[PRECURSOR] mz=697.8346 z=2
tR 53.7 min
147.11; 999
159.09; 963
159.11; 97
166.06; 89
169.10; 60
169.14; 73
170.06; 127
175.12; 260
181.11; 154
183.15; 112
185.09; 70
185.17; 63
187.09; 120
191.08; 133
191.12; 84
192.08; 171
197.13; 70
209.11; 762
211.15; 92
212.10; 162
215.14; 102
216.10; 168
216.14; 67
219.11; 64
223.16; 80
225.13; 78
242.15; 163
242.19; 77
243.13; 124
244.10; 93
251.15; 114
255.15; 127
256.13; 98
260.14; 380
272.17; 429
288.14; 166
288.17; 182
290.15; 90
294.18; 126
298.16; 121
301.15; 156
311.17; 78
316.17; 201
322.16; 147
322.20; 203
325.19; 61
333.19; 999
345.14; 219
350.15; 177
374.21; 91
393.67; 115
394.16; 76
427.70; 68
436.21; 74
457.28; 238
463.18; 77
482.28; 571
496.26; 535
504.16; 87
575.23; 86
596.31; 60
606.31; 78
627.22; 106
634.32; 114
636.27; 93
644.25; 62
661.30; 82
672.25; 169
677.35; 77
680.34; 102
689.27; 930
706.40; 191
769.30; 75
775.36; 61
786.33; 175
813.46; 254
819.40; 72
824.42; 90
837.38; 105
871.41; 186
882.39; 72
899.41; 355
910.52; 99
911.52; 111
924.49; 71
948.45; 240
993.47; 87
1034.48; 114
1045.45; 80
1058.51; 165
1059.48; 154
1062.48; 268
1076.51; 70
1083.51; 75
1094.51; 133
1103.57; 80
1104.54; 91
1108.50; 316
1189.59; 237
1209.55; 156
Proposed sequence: K[Carbamidomethyl]DC[Carbamidomethyl]NNPIYWK
Chance of being right: 0.85
PTMs: carbamidomethylation on K1 and carbamidomethylation on C3 | Chemical formula: C62H91N17O18S | Monoisotopic mass: 1393.6449 Da | Error: +7.0 ppm | Matched intensity: 42% | Cleavages seen: 8 of 9 | Protein: Uncharacterized protein (A0A8R2HNS8)
Interpreted peaks: [(147.11, "y1"), (333.19, "y2"), (496.26, "y3"), (706.40, "y5"), (1094.51, "y8"), (1209.55, "y9"), (301.15, "b2"), (575.23, "b4"), (689.27, "b5"), (345.14, "b5^2"), (786.33, "b6"), (393.67, "b6^2"), (899.41, "b7"), (1062.48, "b8"), (316.17, "y2-NH3"), (672.25, "b5-NH3"), (769.30, "b6-NH3"), (882.39, "b7-NH3"), (1045.45, "b8-NH3"), (871.41, "a7"), (1034.48, "a8"), (325.19, "internal NPI"), (374.21, "internal PIY"), (504.16, "internal DC[Carbamidomethyl]NN"), (159.09, "W immonium")]

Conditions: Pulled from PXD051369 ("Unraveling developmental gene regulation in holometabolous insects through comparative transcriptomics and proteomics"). The sample is from Bombyx mori. The sample: material: whole animal; time: egg, freshly laid (white); stage: egg. The peptides come from proteins digested with trypsin. Data were collected with HCD fragmentation on Orbitrap Exploris 480.